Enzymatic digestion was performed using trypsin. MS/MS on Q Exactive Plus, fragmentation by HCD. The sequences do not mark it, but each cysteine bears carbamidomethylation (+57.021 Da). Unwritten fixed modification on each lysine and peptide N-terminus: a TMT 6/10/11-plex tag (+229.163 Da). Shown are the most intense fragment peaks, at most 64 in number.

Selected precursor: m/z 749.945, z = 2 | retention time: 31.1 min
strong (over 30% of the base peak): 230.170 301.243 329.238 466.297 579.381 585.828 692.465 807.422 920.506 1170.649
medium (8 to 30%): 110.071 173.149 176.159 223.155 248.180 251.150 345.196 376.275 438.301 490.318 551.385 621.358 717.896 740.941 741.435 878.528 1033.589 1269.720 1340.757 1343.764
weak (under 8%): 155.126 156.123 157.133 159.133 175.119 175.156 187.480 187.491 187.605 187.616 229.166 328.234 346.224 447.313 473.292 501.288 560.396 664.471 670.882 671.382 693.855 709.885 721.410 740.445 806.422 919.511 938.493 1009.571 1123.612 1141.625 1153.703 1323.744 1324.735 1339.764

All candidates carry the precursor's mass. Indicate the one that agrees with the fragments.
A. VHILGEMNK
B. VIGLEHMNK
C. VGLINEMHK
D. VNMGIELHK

Select A (VHILGEMNK).

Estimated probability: 0.99
Matched peaks:
- 110.071: imm. H
- 223.155: HI-CO internal
- 230.170: cleaved tag
- 251.150: HI internal
- 301.243: a1
- 329.238: b1
- 376.275: y1
- 438.301: a2
- 466.297: b2
- 473.292: y2-NH3
- 490.318: y2
- 551.385: a3
- 579.381: b3
- 585.828: y8++
- 621.358: y3
- 664.471: a4
- 692.465: b4
- 740.941: parent-H2O++
- 741.435: parent-NH3++
- 807.422: y5
- 878.528: b6
- 920.506: y6
- 1009.571: b7
- 1033.589: y7
- 1123.612: b8
- 1170.649: y8